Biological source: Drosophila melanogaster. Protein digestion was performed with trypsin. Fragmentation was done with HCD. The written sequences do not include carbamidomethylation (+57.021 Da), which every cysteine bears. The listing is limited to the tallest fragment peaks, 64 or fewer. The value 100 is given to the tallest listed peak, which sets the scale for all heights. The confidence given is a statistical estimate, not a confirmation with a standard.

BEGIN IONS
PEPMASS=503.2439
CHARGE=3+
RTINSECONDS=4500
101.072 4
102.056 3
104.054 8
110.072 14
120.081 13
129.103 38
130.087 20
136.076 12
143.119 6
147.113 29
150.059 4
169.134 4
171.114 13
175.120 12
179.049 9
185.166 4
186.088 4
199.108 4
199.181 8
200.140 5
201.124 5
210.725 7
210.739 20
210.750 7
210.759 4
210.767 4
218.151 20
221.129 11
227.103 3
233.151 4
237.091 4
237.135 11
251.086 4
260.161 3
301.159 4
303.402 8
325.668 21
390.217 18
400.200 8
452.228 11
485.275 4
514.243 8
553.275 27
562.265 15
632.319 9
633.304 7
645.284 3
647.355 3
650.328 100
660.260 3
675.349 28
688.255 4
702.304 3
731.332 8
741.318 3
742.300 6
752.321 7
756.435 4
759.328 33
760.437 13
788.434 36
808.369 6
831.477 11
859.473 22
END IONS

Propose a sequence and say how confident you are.
VHYNMGGVPTNYR (confidence 99%)

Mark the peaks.
ion	m/z
y5	650.328
b7	759.328
y4	553.275
y5++	325.668
immonium H	110.072
immonium Y	136.076
y1	175.120
y3	452.228
b2	237.135
y5-H2O	632.319
b3	400.200
b4	514.243
a7	731.332
immonium M	104.054
y5-NH3	633.304
b7-NH3	742.300
b7-H2O	741.318
b6	702.304
b5	645.284

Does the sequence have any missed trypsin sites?
Count: 0.

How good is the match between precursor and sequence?
The computed m/z is 503.2419; the error is therefore +4.0 ppm.

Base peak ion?
The peak at m/z 650.328 is the ion y5, which here means the last 5 residues (PTNYR), charge 1+.